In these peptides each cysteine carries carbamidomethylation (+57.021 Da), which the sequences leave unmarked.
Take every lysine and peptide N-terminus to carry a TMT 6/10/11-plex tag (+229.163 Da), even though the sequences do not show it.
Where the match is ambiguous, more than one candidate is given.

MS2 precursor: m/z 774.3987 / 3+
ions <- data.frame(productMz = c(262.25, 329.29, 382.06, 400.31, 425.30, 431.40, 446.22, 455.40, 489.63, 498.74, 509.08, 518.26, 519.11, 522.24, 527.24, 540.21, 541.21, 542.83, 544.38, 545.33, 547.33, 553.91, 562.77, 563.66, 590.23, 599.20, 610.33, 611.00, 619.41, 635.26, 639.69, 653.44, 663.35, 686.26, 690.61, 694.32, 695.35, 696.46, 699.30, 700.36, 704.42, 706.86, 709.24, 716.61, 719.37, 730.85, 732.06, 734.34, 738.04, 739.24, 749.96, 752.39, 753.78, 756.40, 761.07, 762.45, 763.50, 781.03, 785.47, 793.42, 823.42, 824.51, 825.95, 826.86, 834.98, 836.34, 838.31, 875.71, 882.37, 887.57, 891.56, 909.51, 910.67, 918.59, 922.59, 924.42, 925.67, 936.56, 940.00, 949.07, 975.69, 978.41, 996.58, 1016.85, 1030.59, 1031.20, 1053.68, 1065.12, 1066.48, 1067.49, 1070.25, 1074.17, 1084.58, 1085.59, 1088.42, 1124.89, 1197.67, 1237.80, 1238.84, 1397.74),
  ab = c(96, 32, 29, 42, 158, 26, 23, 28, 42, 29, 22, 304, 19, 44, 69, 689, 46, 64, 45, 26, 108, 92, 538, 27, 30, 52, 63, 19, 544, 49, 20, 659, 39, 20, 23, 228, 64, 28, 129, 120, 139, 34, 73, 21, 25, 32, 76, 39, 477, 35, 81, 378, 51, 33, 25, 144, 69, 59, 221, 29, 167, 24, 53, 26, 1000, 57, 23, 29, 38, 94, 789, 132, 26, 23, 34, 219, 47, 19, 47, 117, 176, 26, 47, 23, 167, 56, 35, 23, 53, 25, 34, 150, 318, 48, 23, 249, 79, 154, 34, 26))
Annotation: [(262.25, "y(2)"), (425.30, "y(3)"), (540.21, "y(4)"), (653.44, "y(5)"), (752.39, "y(6)"), (823.42, "y(7)"), (924.42, "y(8)"), (1084.58, "y(9)"), (542.83, "y(9)++"), (1197.67, "y(10)"), (663.35, "y(12)++"), (706.86, "y(13)++"), (329.29, "b(1)"), (400.31, "b(2)"), (547.33, "b(3)"), (694.32, "b(4)"), (909.51, "b(6)"), (996.58, "b(7)"), (1053.68, "b(8)"), (562.77, "b(9)++"), (1237.80, "b(10)"), (619.41, "b(10)++"), (1397.74, "b(11)"), (699.30, "b(11)++"), (749.96, "b(12)++"), (785.47, "b(13)++"), (834.98, "b(14)++"), (891.56, "b(15)++"), (949.07, "b(16)++"), (1030.59, "b(17)++"), (1074.17, "b(18)++"), (522.24, "y(4)-H2O"), (734.34, "y(6)-H2O"), (553.91, "b(9)-H2O++"), (541.21, "y(4) M+1"), (695.35, "b(4) M+1"), (824.51, "y(7) M+1"), (910.67, "b(6) M+1"), (1085.59, "y(9) M+1"), (1238.84, "b(10) M+1")]
Suggested sequence: VAFFSQSGALCTAVLDYSR (firm)
Chemical formula: C101[13C]4H162N25[15N]O31S
Calculated mass: 2320.1725 Da
Mass error: +0.8 ppm
Backbone bonds with an ion: 17 of 18
Source protein: Acetyl-CoA synthetase (PAPYR_1269, A0ABQ8UX06)
Residues: 288-306
Species: Paratrimastix pyriformis
Residues the ladder does not order: S5-Q6

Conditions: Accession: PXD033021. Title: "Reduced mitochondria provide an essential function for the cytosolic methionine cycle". Sample: Paratrimastix pyriformis. Sample details: material: cells; tmt channels: differential centrifugation subcellular fractions (LOPIT). Protease for the digest: trypsin. Recorded with CID fragmentation (instrument: Orbitrap Fusion). Fragments were measured at unit resolution, so match them within 0.5 m/z.